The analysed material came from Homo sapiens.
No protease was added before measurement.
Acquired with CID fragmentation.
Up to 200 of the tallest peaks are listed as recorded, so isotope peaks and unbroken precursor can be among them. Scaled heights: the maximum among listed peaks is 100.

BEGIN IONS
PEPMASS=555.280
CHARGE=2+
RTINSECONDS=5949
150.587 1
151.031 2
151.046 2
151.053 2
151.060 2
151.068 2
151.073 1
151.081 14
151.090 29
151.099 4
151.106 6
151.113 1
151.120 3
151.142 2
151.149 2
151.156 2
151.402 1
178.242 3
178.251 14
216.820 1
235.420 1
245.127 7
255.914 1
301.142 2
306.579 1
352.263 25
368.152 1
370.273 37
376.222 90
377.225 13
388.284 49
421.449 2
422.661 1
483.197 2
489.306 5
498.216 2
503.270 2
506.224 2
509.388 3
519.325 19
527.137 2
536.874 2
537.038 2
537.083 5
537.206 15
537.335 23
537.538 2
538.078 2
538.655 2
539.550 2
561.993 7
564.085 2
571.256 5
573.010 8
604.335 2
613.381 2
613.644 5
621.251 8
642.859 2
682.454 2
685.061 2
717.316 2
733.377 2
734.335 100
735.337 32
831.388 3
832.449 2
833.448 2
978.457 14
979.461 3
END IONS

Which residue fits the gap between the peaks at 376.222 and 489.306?
Gap 113.084: leucine or isoleucine (L/I), residue mass 113.084.

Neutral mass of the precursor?
The neutral mass is 1108.545 Da, from (m/z − 1.00728) × 2.

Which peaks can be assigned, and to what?
376.222 -> y3 +PFL | 489.306 -> y4 +I | 604.335 -> y5 +D | 733.377 -> y6 +E | 832.449 -> y7 +V | 506.224 -> b4 | 621.251 -> b5 +D | 734.335 -> b6 +I | 831.388 -> b7 +P | 978.457 -> b8 +F | 245.127 -> internal-PF | 377.225 -> y3+i | 735.337 -> b6+i | 833.448 -> y7+i | 979.461 -> b8+i

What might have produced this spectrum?
1. NYVEDIPFL: 0.99

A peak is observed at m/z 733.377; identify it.
m/z 733.377 corresponds to y6, i.e. the last 6 residues (EDIPFL), charge 1+.

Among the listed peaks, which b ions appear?
b4, b5, b6, b7 and b8.

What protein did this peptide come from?
Lysophosphatidic acid phosphatase type 6 (ACP6, Q9NPH0), residues 142 to 150.

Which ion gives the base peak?
It is b6 at m/z 734.335: the first 6 residues (NYVEDI), charge 1+.